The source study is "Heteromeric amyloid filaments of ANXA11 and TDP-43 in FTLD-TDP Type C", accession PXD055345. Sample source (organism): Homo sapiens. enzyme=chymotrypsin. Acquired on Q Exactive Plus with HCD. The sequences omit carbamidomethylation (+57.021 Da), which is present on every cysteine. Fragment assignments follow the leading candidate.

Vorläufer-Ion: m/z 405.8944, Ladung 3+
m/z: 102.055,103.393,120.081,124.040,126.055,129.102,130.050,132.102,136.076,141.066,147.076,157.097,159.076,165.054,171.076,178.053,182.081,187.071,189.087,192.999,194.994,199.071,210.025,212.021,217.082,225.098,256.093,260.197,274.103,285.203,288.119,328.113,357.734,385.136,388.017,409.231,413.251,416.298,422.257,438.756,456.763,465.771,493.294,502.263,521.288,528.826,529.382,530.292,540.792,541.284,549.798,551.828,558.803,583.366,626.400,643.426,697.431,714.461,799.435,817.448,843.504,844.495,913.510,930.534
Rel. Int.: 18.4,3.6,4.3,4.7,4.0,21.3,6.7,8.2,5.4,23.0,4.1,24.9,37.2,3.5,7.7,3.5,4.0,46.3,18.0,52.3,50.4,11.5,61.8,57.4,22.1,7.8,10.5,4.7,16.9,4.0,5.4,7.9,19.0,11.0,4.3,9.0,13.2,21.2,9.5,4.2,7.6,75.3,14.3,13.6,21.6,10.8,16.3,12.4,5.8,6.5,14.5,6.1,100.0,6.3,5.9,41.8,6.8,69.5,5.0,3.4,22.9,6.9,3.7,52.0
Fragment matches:
m/z 132.102: y1
m/z 260.197: y2
m/z 416.298: y3
m/z 529.382: y4
m/z 643.426: y5
m/z 714.461: y6
m/z 357.734: y6++
m/z 843.504: y7
m/z 422.257: y7++
m/z 930.534: y8
m/z 465.771: y8++
m/z 530.292: y9++
m/z 558.803: y10++
m/z 157.097: b2
m/z 626.400: y5-NH3
m/z 697.431: y6-NH3
m/z 413.251: y7-H2O++
m/z 913.510: y8-NH3
m/z 456.763: y8-H2O++
m/z 521.288: y9-H2O++
m/z 549.798: y10-H2O++
m/z 129.102: a2
m/z 159.076: int(GE-CO)
m/z 187.071: int(GE)
m/z 189.087: int(ES-CO)
m/z 199.071: int(ES-H2O)
m/z 217.082: int(ES)
m/z 256.093: int(GES-H2O)
m/z 274.103: int(GES)
m/z 285.203: int(RK)
m/z 288.119: int(SEA)
m/z 102.055: imm E
Best candidate: VGESEANIRKL
How sure: 0.99
Could also be: none found
Modifications: none; Formula: C51H90N16O18; Monoisotopic mass: 1214.6619 Da; Precursor mass error: -0.4 ppm; Explained intensity: 65%; Bonds covered: 10 of 10; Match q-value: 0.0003; Taxon: Homo sapiens; Measured neutral mass: 1214.661 Da